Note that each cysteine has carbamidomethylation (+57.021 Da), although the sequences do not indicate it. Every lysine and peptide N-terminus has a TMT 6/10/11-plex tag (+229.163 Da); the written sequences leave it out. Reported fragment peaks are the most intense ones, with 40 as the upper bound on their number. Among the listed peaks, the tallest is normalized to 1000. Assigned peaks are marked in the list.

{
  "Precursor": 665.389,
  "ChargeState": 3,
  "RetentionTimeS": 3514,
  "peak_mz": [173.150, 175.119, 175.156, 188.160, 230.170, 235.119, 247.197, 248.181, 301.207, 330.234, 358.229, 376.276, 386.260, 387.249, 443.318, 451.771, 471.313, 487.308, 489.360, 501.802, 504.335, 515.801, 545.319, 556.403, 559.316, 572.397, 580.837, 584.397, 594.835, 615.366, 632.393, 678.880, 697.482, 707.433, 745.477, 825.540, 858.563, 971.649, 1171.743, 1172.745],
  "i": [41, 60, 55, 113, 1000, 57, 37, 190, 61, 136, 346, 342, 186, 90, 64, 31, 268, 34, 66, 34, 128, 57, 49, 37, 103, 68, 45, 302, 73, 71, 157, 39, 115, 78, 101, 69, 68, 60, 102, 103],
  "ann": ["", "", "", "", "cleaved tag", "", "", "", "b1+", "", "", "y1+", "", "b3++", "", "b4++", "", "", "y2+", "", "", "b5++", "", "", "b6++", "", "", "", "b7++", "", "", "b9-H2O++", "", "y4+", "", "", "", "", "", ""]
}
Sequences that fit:
1. AKDEQSAVSMLK - near certain
Molecular formula: C78[13C]12H155N18[15N]3O26S; Theoretical neutral mass: 1993.1486 Da; Backbone bonds with an ion: 9 of 11; Protein match: Spectrin beta chain, non-erythrocytic 1 (Sptbn1, Q62261); Taxon: Mus musculus; Order not fixed by the main ion series: K2-D3, S9-M10

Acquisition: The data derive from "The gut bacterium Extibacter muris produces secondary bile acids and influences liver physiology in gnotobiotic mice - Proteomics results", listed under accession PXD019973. Origin (species): Mus musculus. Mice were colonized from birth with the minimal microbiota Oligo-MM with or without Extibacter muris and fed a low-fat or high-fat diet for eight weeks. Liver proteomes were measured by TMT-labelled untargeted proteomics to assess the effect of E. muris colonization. Sample details: material: liver. Protease for the digest: trypsin. Mass spectrometer used: Q Exactive HF.